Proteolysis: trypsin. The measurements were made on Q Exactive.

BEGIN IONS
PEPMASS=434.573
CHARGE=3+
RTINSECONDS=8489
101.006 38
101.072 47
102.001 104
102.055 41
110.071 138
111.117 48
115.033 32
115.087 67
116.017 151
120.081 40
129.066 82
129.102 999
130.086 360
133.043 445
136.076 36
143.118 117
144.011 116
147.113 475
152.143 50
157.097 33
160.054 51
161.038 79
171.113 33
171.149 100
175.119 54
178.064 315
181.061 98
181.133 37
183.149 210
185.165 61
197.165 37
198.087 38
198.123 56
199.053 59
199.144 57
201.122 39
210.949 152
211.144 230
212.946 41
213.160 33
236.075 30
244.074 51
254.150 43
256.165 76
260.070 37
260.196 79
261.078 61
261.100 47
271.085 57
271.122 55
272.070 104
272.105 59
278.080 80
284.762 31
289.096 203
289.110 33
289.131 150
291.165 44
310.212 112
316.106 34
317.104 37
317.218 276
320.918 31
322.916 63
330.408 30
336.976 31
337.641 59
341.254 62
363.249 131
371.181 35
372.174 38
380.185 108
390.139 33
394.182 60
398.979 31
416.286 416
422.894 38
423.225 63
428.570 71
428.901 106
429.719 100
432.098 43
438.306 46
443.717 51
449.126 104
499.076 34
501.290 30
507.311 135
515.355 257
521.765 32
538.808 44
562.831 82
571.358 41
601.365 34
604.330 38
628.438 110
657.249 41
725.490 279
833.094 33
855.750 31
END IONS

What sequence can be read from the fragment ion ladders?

The precursor m/z of 434.573 at charge 3+ translates to a neutral mass of 1300.697 Da.

From a start of water plus a proton (19.018), the y ions read from the C-terminal end:
y1 147.113: +128.095 = K
y2 260.196: +113.083 = L/I
y3 317.218: +57.022 = G
y4 416.286: +99.068 = V
y5 515.355: +99.069 = V
y6 628.438: +113.083 = L/I
y7 725.490: +97.052 = P
Intact peptide (MH+) less the final y ion: 576.21 = a stretch that the mass alone does not identify

The b ions, taken from the N-terminus, build up from a proton (1.007):
b2 289.096: +288.089 = perhaps C(+57.02) + Q (order unknown)
b3 449.126: +160.030 = C(+57.02)

The complement of y 725.490 lies 128.10 from b 449.126: K

That gives [288.089 Da]C[Carbamidomethyl]KPLVVGLK; these steps do not settle the rest. Each L may be isoleucine.

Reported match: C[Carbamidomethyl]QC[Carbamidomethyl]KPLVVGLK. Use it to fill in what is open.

- C[Carbamidomethyl]Q: calculated 288.089, observed 288.089
Calculated mass 1300.700 Da; observed 1300.697 Da.

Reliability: high
Marked peaks: {"immonium Q": 101.072, "y1-18": 129.102, "y1-17": 130.086, "a1": 133.043, "GL-28 internal": 143.118, "y1": 147.113, "VG internal": 157.097, "GL internal": 171.113, "VV-28 internal": 171.149, "PL-28 internal": 183.149, "LV-28 internal": 185.165, "VV internal": 199.144, "PL internal": 211.144, "LV internal": 213.160, "VVG internal": 256.165, "y2": 260.196, "a2": 261.100, "b2-18": 271.085, "b2-17": 272.070, "b2": 289.096, "b4^2": 289.110, "C[Carbamidomethyl]K internal": 289.131, "PLV internal": 310.212, "y3": 317.218, "b5^2": 337.641, "y7^2": 363.249, "b6^2": 394.182, "y4": 416.286, "precursor-18^3": 428.570, "precursor-17^3": 428.901, "b3-17": 432.098, "KPLV internal": 438.306, "b7^2": 443.717, "b3": 449.126, "y9^2": 507.311, "y5": 515.355, "b9^2": 521.765, "y10-17^2": 562.831, "y6": 628.438, "b5-17": 657.249, "y7": 725.490}